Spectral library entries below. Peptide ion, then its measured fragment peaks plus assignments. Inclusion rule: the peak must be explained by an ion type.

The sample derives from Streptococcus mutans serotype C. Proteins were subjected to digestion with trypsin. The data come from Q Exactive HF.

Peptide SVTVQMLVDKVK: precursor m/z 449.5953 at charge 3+
101.071|16% <imm Q>
104.053|18% <imm M>
129.102|66% <y1-H2O>
130.087|18% <y1-NH3>
147.113|33% <y1>
159.113|100% <a2>
187.108|36% <b2>
329.181|10% <int(TVQ)>
343.199|3% <int(VDK)>
374.277|4% <y3>
442.267|3% <int(VDKV)>
471.778|10% <y8-H2O²⁺>
472.266|10% <y8-NH3²⁺>
489.306|13% <y4>
588.368|14% <y5>
701.457|15% <y6>
832.494|17% <y7>
943.523|12% <y8-NH3>
960.565|13% <y8>
Confidence: 99%